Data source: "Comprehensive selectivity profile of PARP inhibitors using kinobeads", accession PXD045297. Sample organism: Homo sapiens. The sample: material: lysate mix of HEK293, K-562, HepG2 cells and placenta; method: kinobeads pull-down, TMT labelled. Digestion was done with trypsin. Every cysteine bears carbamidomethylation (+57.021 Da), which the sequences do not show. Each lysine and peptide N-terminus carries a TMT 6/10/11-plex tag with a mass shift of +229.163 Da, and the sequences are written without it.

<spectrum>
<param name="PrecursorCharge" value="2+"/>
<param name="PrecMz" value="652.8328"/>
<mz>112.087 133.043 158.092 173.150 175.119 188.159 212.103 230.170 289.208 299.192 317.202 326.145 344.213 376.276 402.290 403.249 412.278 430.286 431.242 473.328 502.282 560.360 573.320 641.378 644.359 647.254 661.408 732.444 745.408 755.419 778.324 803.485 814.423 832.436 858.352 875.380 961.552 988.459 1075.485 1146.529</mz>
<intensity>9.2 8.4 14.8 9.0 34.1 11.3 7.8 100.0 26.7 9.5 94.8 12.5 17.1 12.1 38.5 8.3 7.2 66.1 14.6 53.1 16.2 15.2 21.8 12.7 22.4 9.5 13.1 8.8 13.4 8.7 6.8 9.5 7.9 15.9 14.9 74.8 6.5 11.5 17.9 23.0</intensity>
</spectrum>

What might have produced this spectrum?
1. SIPNNCSGAR	99%

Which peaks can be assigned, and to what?
  230.170 tag ion
  317.202 b1
  875.380 y8
  430.286 b2
  402.290 a2
  175.119 y1
  289.208 a1
  858.352 y8-NH3
  158.092 y1-NH3
  641.378 b4
  326.145 PNN internal
  988.459 y9
  647.254 y6-NH3
  112.087 imm. R-NH3
  755.419 b5
  133.043 imm. C(cam)
  212.103 PN internal
  412.278 b2-H2O
  778.324 y7

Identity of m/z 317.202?
The peak at m/z 317.202 comes from b1, that is, the first residue (S), charge 1+.

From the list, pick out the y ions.
y1, y7, y8 and y9.

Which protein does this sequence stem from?
Serine/threonine-protein kinase D2 (PRKD2, Q9BZL6), residues 183 to 192.

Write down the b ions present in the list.
b1, b2, b4 and b5.